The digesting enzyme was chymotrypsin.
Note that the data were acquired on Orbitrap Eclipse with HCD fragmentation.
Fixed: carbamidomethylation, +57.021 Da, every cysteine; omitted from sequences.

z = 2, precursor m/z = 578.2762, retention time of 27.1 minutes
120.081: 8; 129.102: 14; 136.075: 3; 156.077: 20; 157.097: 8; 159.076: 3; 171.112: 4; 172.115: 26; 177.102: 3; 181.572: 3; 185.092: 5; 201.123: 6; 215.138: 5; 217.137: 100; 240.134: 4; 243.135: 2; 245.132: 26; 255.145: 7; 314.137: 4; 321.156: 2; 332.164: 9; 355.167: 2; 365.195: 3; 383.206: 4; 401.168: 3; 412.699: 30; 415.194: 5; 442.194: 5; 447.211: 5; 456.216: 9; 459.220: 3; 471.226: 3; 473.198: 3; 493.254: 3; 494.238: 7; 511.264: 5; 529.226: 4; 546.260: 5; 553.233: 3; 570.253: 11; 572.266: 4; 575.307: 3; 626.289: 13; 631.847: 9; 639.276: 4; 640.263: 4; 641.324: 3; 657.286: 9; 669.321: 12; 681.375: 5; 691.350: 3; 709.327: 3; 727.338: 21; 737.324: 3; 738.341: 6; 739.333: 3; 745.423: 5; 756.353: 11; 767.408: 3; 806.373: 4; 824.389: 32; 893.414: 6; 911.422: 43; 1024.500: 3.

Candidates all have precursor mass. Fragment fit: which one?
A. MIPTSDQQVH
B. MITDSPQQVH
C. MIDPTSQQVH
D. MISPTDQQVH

Answer: D
Matches (b and y ions) = 9 for A, 8 for B, 8 for C and 13 for D.

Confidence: secure, 99%
Explained peaks:
156.077	y1
157.097	int(SP-CO)
185.092	int(SP)
201.123	int(IS)
217.137	a2
245.132	b2
255.145	y2
314.137	int(PTD)
332.164	b3
355.167	y6-H2O++
365.195	y3-H2O
383.206	y3
401.168	int(SPTD)
412.699	y7++
442.194	int(PTDQ)
447.211	y8-H2O++
456.216	y8++
473.198	int(TDQQ)
493.254	y4-H2O
494.238	y4-NH3
511.264	y4
570.253	int(PTDQQ)
626.289	y5
669.321	int(PTDQQV)
709.327	y6-H2O
727.338	y6
806.373	y7-H2O
824.389	y7
893.414	y8-H2O
911.422	y8
1024.500	y9